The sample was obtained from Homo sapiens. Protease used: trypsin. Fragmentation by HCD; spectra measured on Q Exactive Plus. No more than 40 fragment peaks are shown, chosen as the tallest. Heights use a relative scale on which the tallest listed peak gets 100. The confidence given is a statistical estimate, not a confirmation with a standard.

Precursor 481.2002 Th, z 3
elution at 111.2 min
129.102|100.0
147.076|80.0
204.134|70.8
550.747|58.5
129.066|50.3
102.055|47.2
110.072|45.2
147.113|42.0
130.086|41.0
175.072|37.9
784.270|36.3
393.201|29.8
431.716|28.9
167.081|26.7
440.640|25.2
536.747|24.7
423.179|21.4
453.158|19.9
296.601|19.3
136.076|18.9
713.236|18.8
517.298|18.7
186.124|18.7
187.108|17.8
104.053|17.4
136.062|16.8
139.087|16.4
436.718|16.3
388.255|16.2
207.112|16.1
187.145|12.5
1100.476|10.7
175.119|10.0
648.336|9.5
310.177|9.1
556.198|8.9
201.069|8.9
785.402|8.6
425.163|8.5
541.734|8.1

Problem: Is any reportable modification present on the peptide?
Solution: Yes, it is modified: phosphorylation on S4.

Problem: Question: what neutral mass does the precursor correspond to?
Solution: 1440.579 Da, which is the difference m/z − 1.00728 multiplied by 3.

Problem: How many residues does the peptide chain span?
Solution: The peptide has 13 residues.

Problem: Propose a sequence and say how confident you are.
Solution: SSPS(+79.97)MSHMEALGK - 90% or SS(+79.97)PSMSHMEALGK - 5%

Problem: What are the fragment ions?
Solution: 147.113 = y1 +K | 204.134 = y2 +G | 388.255 = y4 +AL | 517.298 = y5 +E | 648.336 = y6 +M | 785.402 = y7 +H | 393.201 = y7²⁺ | 436.718 = y8²⁺ +S | 423.179 = y11³⁺ +PS(+79.97)M | 175.072 = b2 +SS | 129.102 = y1-H2O | 130.086 = y1-NH3 | 186.124 = y2-H2O | 187.108 = y2-NH3 | 536.747 = y10-H3PO4²⁺ | 147.076 = a2 | 102.055 = imm(E) | 104.053 = imm(M) | 110.072 = imm(H)